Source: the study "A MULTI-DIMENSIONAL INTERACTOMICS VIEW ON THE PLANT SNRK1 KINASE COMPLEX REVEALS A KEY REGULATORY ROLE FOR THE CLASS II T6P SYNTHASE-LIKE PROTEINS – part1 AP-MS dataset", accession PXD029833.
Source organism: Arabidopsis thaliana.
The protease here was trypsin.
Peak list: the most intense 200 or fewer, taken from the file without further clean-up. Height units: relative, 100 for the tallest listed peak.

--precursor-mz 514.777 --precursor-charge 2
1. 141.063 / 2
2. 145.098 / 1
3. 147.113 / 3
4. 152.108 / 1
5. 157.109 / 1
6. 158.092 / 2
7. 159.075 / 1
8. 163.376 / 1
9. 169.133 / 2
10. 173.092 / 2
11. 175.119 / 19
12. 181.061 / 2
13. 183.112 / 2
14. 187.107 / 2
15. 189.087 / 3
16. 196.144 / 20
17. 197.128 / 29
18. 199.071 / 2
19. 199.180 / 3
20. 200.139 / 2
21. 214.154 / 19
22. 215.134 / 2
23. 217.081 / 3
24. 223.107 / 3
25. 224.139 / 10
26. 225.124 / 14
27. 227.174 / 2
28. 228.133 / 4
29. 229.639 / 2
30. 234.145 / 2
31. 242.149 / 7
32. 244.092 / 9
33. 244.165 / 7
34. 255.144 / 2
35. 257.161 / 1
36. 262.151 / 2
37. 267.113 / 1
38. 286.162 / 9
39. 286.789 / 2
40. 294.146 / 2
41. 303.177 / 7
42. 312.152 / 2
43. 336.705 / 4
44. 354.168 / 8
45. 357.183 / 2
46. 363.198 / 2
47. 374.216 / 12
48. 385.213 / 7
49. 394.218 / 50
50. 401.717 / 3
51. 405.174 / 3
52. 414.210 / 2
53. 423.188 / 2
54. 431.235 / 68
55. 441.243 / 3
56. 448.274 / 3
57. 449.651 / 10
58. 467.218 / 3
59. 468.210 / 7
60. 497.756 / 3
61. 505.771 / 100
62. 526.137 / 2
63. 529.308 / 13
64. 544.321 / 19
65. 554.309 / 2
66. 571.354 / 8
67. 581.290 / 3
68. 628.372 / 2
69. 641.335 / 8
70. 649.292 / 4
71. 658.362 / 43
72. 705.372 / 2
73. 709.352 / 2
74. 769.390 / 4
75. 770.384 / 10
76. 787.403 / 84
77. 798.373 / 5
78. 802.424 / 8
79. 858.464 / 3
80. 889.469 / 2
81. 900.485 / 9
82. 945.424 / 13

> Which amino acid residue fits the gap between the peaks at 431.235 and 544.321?
They sit 113.086 apart, and that matches leucine or isoleucine (L/I) (residue mass 113.084).

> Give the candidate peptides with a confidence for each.
QLENLGAQR
Posterior probability: 99%
Other possibilities: none close

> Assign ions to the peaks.
y1-18 (157.109); y1-17 (158.092); y1 (175.119); int NL-28 (200.139); a2 (214.154); b2-18 (224.139); b2-17 (225.124); int NL (228.133); b2 (242.149); int EN (244.092); y2 (303.177); b3-17 (354.168); y3-17 (357.183); y3 (374.216); y4-17 (414.210); y4 (431.235); b4-17 (468.210); p-18^2 (505.771); y5 (544.321); b5-17 (581.290); y6-17 (641.335); y6 (658.362); b7-17 (709.352); y7-18 (769.390); y7-17 (770.384); y7 (787.403); y8 (900.485)

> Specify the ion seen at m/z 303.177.
That's y2 at m/z 303.177, in other words the last 2 residues (QR), charge 1+.

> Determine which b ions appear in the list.
b2.

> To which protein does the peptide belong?
Vacuolar-sorting protein BRO1 (BRO1, F4HXZ1), residues 571 to 579.